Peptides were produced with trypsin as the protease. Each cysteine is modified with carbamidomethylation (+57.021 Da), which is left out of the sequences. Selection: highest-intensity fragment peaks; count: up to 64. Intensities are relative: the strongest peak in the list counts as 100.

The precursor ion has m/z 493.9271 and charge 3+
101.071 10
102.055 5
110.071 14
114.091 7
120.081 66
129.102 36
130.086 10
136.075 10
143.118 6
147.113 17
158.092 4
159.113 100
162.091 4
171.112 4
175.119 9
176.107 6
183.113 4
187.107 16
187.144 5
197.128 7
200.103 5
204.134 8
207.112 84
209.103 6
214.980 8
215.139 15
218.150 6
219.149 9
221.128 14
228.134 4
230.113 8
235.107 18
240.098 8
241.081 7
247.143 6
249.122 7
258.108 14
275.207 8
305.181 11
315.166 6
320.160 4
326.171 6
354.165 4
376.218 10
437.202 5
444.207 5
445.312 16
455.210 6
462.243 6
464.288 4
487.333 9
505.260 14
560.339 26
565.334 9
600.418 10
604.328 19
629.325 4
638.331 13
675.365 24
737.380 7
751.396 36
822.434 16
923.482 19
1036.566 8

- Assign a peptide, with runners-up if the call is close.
  TVQDITFDN(+0.98)GLKK
Est. probability: 99%

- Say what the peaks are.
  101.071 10 Q immonium
102.055 5 ?
110.071 14 ?
114.091 7 ?
120.081 66 F immonium
129.102 36 y1-18
130.086 10 y1-17
136.075 10 ?
143.118 6 ?
147.113 17 y1
158.092 4 ?
159.113 100 ?
162.091 4 ?
171.112 4 ?
175.119 9 ?
176.107 6 ?
183.113 4 b2-18
187.107 16 ?
187.144 5 ?
197.128 7 ?
200.103 5 ?
204.134 8 ?
207.112 84 ?
209.103 6 ?
214.980 8 ?
215.139 15 ?
218.150 6 ?
219.149 9 ?
221.128 14 ?
228.134 4 ?
230.113 8 ?
235.107 18 ?
240.098 8 ?
241.081 7 ?
247.143 6 ?
249.122 7 ?
258.108 14 ?
275.207 8 y2
305.181 11 ?
315.166 6 ?
320.160 4 ?
326.171 6 ?
354.165 4 ?
376.218 10 ?
437.202 5 ?
444.207 5 b4
445.312 16 y4
455.210 6 ?
462.243 6 y8^2
464.288 4 ?
487.333 9 ?
505.260 14 ?
560.339 26 y5
565.334 9 ?
600.418 10 ?
604.328 19 ?
629.325 4 ?
638.331 13 ?
675.365 24 y6
737.380 7 ?
751.396 36 ?
822.434 16 y7
923.482 19 y8
1036.566 8 y9

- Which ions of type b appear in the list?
  b4.

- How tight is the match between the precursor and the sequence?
  Calc. m/z 493.9278, error -1.5 ppm.

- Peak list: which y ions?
  y1, y2, y4, y5, y6, y7, y8 and y9.

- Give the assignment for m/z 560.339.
  The annotation at m/z 560.339 is y5, which stands for the last 5 residues (NGLKK), charge 1+.